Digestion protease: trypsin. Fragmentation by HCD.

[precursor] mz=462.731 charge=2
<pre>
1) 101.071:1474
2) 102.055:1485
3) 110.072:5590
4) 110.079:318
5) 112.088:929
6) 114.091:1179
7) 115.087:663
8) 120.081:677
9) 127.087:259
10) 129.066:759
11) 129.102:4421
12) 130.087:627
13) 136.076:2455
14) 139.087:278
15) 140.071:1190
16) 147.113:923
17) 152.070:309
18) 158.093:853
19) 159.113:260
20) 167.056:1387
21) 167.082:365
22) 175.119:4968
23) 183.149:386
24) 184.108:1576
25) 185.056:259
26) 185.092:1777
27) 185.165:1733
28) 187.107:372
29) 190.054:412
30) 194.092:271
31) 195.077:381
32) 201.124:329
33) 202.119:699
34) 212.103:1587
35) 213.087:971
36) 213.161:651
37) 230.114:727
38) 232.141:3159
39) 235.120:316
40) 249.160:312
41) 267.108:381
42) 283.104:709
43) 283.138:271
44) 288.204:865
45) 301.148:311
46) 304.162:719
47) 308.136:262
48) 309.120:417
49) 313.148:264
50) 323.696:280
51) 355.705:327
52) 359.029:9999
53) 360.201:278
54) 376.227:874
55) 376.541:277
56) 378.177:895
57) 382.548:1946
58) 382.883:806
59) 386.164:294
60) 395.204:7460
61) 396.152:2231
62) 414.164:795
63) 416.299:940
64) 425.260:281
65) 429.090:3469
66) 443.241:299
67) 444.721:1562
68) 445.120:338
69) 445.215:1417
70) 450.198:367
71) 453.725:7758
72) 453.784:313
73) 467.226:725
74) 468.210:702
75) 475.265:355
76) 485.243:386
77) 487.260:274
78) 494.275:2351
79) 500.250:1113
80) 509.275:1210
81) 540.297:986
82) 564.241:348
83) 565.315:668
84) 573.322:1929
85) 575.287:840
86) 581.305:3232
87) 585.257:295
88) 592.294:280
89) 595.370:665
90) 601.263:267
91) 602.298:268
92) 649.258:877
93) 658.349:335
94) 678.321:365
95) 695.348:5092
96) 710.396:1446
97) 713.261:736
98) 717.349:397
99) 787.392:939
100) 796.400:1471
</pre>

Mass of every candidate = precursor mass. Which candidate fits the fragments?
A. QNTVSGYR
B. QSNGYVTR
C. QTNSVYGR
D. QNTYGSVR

QTNSVYGR, option C. b and y ions with a match: 4 for A, 2 for B, 8 for C and 4 for D.

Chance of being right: 99%
Fragment matches:
y1 175.119
y2 232.141
y3 395.204
y4 494.275
y5 581.305
y6 695.348
y7 796.400
b2 230.114
y1-NH3 158.093
y3-NH3 378.177
y6-NH3 678.321
b2-H2O 212.103
b2-NH3 213.087
b4-NH3 414.164
a1 101.071
a2 202.119
prec-H2O²⁺ 453.725
imm R-NH3 112.088
imm Y 136.076